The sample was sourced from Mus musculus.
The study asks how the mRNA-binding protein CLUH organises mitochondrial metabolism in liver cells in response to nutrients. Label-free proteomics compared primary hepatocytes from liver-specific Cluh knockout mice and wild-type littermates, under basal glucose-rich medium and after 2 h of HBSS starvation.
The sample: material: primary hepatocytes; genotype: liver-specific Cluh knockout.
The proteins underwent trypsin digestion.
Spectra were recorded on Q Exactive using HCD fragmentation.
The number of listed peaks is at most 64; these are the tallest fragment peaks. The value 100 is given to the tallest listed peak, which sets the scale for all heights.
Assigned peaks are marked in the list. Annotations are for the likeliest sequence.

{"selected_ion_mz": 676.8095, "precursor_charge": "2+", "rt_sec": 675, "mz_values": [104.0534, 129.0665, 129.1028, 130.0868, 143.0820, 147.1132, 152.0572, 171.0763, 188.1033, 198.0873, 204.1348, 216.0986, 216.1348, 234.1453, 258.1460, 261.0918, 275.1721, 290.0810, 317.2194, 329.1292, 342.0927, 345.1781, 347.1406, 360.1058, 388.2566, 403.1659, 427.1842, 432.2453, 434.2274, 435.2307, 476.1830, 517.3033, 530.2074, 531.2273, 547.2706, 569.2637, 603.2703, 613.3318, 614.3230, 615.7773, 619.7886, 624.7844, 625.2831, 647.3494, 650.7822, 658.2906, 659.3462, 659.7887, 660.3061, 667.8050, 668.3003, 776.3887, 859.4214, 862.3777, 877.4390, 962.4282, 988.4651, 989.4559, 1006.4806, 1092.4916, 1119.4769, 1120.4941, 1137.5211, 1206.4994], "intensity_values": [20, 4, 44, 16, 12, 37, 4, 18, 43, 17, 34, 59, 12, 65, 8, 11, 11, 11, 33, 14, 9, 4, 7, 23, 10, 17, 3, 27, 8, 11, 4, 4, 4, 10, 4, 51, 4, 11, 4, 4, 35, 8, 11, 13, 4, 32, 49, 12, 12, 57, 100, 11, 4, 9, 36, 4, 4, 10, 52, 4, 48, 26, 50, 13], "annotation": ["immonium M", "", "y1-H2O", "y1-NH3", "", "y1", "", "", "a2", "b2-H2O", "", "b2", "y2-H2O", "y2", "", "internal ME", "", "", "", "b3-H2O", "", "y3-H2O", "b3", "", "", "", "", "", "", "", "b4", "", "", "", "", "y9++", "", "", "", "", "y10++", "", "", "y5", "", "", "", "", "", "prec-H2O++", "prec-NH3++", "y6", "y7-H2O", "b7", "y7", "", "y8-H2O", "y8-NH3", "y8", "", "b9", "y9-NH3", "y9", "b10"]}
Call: NTMETERQESK 99%
PTMs: none; Theoretical neutral mass: 1351.6038 Da; Precursor error: +0.5 ppm; Backbone bonds with an ion: 9 of 10; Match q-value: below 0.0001